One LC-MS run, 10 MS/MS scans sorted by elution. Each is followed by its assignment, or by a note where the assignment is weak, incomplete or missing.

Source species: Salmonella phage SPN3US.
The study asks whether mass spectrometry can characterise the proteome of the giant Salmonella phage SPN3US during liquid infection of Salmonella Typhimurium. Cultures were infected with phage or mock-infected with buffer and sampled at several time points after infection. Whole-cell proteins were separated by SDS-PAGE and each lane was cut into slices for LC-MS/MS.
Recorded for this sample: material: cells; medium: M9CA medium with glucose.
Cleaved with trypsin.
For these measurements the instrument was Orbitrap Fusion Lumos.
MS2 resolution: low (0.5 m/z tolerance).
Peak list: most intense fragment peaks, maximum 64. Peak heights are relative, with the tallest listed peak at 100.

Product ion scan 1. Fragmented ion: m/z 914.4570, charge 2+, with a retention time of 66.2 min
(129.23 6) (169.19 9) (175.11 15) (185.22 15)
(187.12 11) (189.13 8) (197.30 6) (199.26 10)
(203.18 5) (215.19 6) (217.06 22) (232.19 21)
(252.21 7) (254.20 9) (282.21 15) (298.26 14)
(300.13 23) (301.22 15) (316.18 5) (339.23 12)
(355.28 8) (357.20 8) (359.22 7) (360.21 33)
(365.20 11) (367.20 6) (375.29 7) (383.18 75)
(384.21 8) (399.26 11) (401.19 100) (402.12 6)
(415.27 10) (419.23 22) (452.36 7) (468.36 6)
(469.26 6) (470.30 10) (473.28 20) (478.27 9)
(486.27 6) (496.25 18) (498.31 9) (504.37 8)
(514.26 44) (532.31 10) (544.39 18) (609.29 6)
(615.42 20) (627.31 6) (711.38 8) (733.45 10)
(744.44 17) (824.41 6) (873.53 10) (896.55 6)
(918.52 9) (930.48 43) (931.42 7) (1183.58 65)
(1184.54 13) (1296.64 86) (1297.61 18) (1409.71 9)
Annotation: 175.11: y1 +R | 232.19: y2 +G | 360.21: y3 +Q | 473.28: y4 +I | 544.39: y5 +A | 615.42: y6 +A | 744.44: y7 +E | 873.53: y8 +E | 930.48: y9 +G | 1183.58: y12 +D[Dehydrated]GV | 1296.64: y13 +I | 1409.71: y14 +I | 217.06: b2 +DT | 419.23: b4 +TT | 532.31: b5 +I | 215.19: y2-NH3 | 300.13: b3-H2O | 401.19: b4-H2O | 514.26: b5-H2O | 627.31: b6-H2O | 189.13: a2 | 504.37: a5 | 931.42: y9 isotope | 1184.54: y12 isotope | 1297.61: y13 isotope
Call: DTTTIID[Dehydrated]GVGEEAAIQGR
How sure: more likely than not, 70%
Other possibilities: DTT[Dehydrated]TIIDGVGEEAAIQGR - less likely, 10%
These differ only in where the modification sits.
Measured neutral mass: 1826.899 Da

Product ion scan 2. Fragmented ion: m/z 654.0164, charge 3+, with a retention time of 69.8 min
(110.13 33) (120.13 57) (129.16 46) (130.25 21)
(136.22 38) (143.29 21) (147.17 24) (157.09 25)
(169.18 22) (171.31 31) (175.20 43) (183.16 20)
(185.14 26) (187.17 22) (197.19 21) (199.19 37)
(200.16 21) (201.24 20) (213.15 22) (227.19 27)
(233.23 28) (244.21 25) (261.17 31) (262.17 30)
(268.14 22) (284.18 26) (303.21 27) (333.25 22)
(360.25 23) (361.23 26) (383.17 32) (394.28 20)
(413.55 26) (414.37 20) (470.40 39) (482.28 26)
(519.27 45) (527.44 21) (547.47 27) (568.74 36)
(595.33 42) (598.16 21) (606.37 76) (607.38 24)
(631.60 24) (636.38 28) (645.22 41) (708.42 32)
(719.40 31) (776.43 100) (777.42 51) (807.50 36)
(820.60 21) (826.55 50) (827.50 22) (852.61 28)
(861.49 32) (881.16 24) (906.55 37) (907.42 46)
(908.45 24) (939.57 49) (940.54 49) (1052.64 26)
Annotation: 175.20: y1 +R | 303.21: y3 +AG | 519.27: y5 +SE | 606.37: y6 +S | 719.40: y7 +L | 360.25: y7++ | 776.43: y8 +G | 907.42: y9 +M | 645.22: y13++ | 482.28: b4 | 826.55: b8 | 939.57: b9 +L | 470.40: b9++ | 1052.64: b10 +L | 157.09: y1-H2O | 636.38: y13-H2O++ | 607.38: y6 isotope | 777.42: y8 isotope | 827.50: b8 isotope | 908.45: y9 isotope
Call: LDRPTSGVLLMGLSSEAGR picked at isotope +1
How sure: almost certain, 99%
PTMs: none
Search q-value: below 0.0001
Measured neutral mass: 1959.027 Da (M+1 peak)
Stretches of unproven order: L1-P4, T5-S6, G7-V8, S15-E16, A17-G18

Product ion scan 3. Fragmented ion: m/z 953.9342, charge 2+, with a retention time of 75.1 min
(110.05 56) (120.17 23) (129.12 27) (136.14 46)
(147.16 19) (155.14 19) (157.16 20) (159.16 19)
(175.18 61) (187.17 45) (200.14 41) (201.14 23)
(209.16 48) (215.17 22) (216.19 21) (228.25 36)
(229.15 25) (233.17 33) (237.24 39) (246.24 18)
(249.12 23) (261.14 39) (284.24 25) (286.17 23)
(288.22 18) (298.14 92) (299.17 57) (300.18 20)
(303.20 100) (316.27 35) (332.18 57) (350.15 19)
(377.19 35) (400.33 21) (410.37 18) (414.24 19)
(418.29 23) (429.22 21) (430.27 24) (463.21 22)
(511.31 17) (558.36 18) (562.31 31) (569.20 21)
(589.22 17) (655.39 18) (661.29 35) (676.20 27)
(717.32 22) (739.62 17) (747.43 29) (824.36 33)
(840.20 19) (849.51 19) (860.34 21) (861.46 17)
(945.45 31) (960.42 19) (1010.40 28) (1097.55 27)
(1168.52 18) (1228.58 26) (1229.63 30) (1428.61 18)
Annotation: 175.18: y1 +R | 246.24: y2 +A | 303.20: y3 +G | 418.29: y4 +N[Deamidated] | 562.31: y6 +GS | 661.29: y7 +V | 824.36: y8 +Y | 1010.40: y9 +W | 1097.55: y10 +S | 1168.52: y11 +A | 1428.61: y13 +PY | 316.27: b3 +DSI | 157.16: y1-H2O | 228.25: y2-H2O | 286.17: y3-NH3 | 298.14: b3-H2O | 558.36: b5-H2O | 1228.58: b10-H2O | 288.22: a3 | 136.14: imm. Y | 159.16: imm. W
Call: DSIYPYASWYVGSN[Deamidated]GAR
How sure: almost certain, 98%
PTMs: deamidation on N14
Precursor mass error: +0.3 ppm
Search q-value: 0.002
Measured neutral mass: 1905.854 Da
Stretches of unproven order: D1-I3, P5-Y6, G12-S13

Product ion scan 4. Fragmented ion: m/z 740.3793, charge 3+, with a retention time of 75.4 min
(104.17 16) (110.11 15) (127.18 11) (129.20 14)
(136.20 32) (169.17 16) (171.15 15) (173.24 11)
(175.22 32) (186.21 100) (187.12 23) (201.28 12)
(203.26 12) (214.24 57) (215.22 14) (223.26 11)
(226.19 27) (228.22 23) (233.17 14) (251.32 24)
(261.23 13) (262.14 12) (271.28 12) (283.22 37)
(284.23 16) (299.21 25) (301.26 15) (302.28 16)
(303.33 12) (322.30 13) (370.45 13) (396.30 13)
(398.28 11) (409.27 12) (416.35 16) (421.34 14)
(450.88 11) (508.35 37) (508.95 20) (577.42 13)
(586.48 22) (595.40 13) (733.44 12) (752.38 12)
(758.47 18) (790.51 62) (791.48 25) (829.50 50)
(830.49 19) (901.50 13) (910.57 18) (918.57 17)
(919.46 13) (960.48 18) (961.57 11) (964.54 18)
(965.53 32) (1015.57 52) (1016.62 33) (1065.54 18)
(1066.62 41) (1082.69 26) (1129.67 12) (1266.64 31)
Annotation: 175.22: y1 +R | 416.35: y3 +LQ | 586.48: y5 +GL | 733.44: y6 +F | 790.51: y7 +G | 918.57: y8 +Q | 1015.57: y9 +P | 1129.67: y10 +N | 251.32: b2 +HL | 322.30: b3 +A | 421.34: b4 +V | 508.35: b5 +S | 595.40: b6 +S | 758.47: b7 +Y | 829.50: b8 +A | 960.48: b9 +M | 398.28: y3-H2O | 233.17: b2-H2O | 577.42: b6-H2O | 223.26: a2 | 104.17: imm. M | 110.11: imm. H | 136.20: imm. Y | 791.48: y7 isotope | 830.49: b8 isotope | 961.57: b9 isotope | 1016.62: y9 isotope
Call: HLAVSSYAMENPQGFGLLQR picked at isotope +1
How sure: highly likely, 90%
PTMs: none
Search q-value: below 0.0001
Measured neutral mass: 2218.116 Da (M+1 peak)
Stretches of unproven order: H1-L2, G16-L17, L18-Q19

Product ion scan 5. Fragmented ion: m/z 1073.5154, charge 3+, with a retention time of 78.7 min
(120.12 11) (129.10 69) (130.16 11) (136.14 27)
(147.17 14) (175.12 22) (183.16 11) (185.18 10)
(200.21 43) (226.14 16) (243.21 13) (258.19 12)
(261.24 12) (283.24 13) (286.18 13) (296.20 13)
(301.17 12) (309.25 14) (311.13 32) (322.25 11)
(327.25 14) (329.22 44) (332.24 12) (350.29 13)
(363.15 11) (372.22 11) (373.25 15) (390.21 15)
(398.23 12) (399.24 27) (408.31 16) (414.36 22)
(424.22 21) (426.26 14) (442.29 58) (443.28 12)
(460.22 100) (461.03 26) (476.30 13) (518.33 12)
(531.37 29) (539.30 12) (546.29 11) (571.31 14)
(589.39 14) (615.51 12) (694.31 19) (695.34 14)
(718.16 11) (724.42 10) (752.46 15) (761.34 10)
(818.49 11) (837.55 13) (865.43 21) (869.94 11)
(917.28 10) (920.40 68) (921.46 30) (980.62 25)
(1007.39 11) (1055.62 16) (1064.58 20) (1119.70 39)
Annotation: 147.17: y1 +K | 363.15: y3 +SE | 460.22: y4 +P | 531.37: y5 +A | 694.31: y6 +Y | 920.40: y8 +PE | 518.33: y9++ +D | 1119.70: y20++ | 200.21: b2 +AK | 329.22: b3 +E | 442.29: b4 +I | 589.39: b5 +F | 752.46: b6 +Y | 865.43: b7 +I | 980.62: b8 +D | 539.30: b9++ +P | 129.10: y1-H2O | 258.19: y2-H2O | 183.16: b2-NH3 | 311.13: b3-H2O | 571.31: b5-H2O | 301.17: a3 | 724.42: a6 | 837.55: a7 | 120.12: imm. F | 136.14: imm. Y | 461.03: y4 isotope | 921.46: y8 isotope
Call: AKEIFYIDPQTVGYWEGKGDPEYAPSEK picked at isotope +1
How sure: almost certain, 98%
PTMs: none
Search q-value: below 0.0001
Measured neutral mass: 3217.524 Da (M+1 peak)
Stretches of unproven order: A1-K2, Q10-G19, P21-E22, S26-E27

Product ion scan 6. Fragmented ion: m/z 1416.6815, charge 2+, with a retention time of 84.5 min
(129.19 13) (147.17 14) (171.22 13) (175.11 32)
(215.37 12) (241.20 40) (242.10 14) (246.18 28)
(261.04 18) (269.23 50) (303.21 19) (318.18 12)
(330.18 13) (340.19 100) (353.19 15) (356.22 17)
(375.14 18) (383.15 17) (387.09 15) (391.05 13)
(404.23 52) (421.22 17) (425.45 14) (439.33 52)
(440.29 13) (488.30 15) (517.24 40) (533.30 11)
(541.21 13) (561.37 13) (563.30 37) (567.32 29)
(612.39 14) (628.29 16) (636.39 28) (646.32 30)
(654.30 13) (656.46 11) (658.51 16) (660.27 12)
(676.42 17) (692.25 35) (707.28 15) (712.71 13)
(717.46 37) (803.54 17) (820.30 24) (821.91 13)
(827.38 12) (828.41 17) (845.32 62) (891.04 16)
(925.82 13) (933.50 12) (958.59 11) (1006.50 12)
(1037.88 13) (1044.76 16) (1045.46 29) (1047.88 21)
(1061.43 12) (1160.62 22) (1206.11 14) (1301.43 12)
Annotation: 147.17: y1 +K | 246.18: y2 +V | 375.14: y3 +E | 563.30: y5 +GM | 692.25: y6 +E | 820.30: y7 +Q | 933.50: y8 +L | 1045.46: y18++ | 1301.43: b12
Call: AVIESENSAERDQLLEN[Deamidated]LQEGMEVK
How sure: about even, 40%
Other possibilities: AVIESENSAERDQ[Deamidated]LLENLQEGMEVK - less likely, 20%; AVIESENSAERDQLLENLQEGMEVK picked at isotope +1 - less likely, 15%
Measured neutral mass: 2831.348 Da

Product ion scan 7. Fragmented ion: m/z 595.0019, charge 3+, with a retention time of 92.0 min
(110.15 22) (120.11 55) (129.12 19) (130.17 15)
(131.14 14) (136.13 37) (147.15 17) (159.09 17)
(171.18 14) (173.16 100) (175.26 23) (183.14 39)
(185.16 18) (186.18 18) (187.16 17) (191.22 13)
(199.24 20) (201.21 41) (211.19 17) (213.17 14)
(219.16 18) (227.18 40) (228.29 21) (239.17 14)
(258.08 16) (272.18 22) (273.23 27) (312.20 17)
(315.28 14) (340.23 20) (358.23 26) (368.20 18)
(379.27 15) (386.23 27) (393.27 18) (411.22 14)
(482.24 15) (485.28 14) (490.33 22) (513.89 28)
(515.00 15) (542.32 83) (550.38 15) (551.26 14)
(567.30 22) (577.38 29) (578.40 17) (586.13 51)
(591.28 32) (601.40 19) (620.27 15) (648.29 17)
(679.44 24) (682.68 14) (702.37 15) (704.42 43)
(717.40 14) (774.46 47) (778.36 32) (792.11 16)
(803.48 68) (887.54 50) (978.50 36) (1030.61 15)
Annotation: 175.26: y1 +R | 586.13: y4 +K[Carbamidomethyl]LL | 717.40: y5 +M | 774.46: y6 +G | 887.54: y7 +L | 601.40: y10++ +TNV | 792.11: y13++ +AFY | 201.21: b2 +SI | 272.18: b3 +A | 183.14: b2-H2O | 173.16: a2 | 120.11: imm. F | 136.13: imm. Y
Call: SIAFYTNVLGMK[Carbamidomethyl]LLR
How sure: more likely than not, 70%
Measured neutral mass: 1781.984 Da

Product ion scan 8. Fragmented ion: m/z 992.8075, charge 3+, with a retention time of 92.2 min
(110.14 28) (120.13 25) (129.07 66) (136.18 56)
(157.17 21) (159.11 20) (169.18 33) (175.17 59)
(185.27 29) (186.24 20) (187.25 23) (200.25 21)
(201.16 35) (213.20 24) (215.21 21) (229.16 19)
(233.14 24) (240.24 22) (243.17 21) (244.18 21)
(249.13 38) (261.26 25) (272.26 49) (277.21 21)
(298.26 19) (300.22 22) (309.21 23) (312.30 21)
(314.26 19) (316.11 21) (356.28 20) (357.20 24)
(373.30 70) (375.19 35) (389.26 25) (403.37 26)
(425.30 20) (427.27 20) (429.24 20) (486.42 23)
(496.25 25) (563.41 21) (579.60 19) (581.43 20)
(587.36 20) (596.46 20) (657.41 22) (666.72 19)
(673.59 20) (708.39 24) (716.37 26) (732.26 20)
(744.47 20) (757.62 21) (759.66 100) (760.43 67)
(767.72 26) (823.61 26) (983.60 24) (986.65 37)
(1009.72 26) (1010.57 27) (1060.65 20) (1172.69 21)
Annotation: 175.17: y1 +R | 373.30: y3 +PT | 187.25: y3++ | 708.39: y6 +GYD | 823.61: y7 +D | 277.21: b5++ | 157.17: y1-H2O | 356.28: y3-NH3 | 110.14: imm. H | 136.18: imm. Y | 159.11: imm. W
Call: KYSSSELIHTWSDLAGLTYDGYDPTR picked at isotope +1
How sure: highly likely, 90%
PTMs: none
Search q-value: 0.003
Measured neutral mass: 2975.401 Da (M+1 peak)
Stretches of unproven order: K1-S5, E6-Y19, G21-D23, P24-T25

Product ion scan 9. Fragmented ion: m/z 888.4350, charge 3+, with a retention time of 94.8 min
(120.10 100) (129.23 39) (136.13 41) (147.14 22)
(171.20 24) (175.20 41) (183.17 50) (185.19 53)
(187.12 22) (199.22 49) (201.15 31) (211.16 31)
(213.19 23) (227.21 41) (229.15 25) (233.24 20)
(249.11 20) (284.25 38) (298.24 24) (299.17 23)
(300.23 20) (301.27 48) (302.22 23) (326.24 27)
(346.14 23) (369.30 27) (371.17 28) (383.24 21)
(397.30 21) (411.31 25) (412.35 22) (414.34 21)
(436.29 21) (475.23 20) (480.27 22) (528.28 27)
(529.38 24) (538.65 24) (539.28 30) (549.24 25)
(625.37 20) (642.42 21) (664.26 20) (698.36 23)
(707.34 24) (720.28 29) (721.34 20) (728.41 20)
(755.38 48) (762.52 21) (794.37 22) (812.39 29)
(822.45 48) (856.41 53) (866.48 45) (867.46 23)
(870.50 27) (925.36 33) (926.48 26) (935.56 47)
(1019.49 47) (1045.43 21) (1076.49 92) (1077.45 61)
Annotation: 147.14: y1 +K | 175.20: y3++ +DS | 436.29: y4 +S | 549.24: y5 +L | 664.26: y6 +D | 383.24: y7++ +T | 866.48: y8 +T | 1076.49: y10 +PI | 1019.49: y19++ | 539.28: b4 | 812.39: b6 +SW | 129.23: y1-H2O | 249.11: b2-NH3 | 728.41: b13-H2O++ | 794.37: b6-H2O or b14++ | 120.10: imm. F | 867.46: y8 isotope | 1077.45: y10 isotope
Call: QHIC[Carbamidomethyl]SWLFTDAGGLPITTDLSDSK picked at isotope +1
How sure: almost certain, 99%
PTMs: carbamidomethylation on C4
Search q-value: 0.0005
Measured neutral mass: 2662.283 Da (M+1 peak)
Stretches of unproven order: Q1-C4, L7-L14, P15-I16, D22-S23

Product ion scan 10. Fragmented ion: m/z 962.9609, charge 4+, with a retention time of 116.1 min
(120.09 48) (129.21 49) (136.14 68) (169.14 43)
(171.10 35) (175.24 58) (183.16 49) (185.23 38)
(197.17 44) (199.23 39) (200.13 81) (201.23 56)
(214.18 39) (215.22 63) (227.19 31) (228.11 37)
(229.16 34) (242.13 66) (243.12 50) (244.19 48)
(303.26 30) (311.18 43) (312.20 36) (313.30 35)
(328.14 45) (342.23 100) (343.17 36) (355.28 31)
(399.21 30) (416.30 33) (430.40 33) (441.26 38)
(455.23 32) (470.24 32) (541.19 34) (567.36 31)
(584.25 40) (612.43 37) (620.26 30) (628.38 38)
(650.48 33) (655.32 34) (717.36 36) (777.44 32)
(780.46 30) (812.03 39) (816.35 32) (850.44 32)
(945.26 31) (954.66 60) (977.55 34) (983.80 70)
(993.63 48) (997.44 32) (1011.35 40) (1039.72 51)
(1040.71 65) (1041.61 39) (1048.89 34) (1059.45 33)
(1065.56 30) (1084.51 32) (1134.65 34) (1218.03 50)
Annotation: 175.24: y1 +R | 650.48: y6 | 850.44: y8 +AE | 997.44: y9 +F | 1134.65: y10 +H | 1048.89: y19++ | 1084.51: y20++ +A | 200.13: b2 +AQ | 328.14: b3 +Q | 620.26: b5 +YE | 1011.35: b8 +YDL | 120.09: imm. F | 136.14: imm. Y
Call: AQQYEYDLIVATGDLAQDQSAAAYQHFAEGIASFR picked at isotope +1
How sure: highly likely, 90%
PTMs: none
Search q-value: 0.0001
Measured neutral mass: 3847.814 Da (M+1 peak)
Stretches of unproven order: A1-Q2, Y4-E5, Y6-L8, I9-L15, Q17-Q25, A28-E29, G30-F34